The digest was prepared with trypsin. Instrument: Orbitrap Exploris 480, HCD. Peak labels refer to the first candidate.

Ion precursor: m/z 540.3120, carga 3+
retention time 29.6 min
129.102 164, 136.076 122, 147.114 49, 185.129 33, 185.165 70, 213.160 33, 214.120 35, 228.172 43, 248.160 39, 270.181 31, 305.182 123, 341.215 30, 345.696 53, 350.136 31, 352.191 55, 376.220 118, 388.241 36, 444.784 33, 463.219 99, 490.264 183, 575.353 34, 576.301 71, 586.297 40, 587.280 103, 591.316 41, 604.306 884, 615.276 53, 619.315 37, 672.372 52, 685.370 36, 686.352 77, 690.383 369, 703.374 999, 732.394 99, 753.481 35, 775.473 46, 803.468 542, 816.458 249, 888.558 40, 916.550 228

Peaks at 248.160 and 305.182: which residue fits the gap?
A residue mass of 57.021, that of glycine (G), matches the observed gap of 57.022.

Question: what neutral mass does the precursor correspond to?
Evaluating 3 × (m/z − 1.00728) gives 1617.914 Da.

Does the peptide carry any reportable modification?
No, none to report.

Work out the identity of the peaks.
y1-H2O (129.102) | immonium Y (136.076) | y1 (147.114) | int(LA) (185.129) | int(LV-CO) (185.165) | int(LV) (213.160) | int(VN) (214.120) | b2 (228.172) | y2 (248.160) | y3 (305.182) | b6^2+ (345.696) | int(AYD) (350.136) | y7^2+ (352.191) | y4 (376.220) | int(LAYD) (463.219) | y5 (490.264) | b5 (575.353) | y6-H2O (586.297) | y6-NH3 (587.280) | y6 (604.306) | b6-H2O (672.372) | y7-H2O (685.370) | y7-NH3 (686.352) | b6 (690.383) | y7 (703.374) | a7 (775.473) | b7 (803.468) | y8 (816.458) | a8 (888.558) | b8 (916.550)

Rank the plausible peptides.
VKLAYDLLVNNAGTK
Conf.: 99%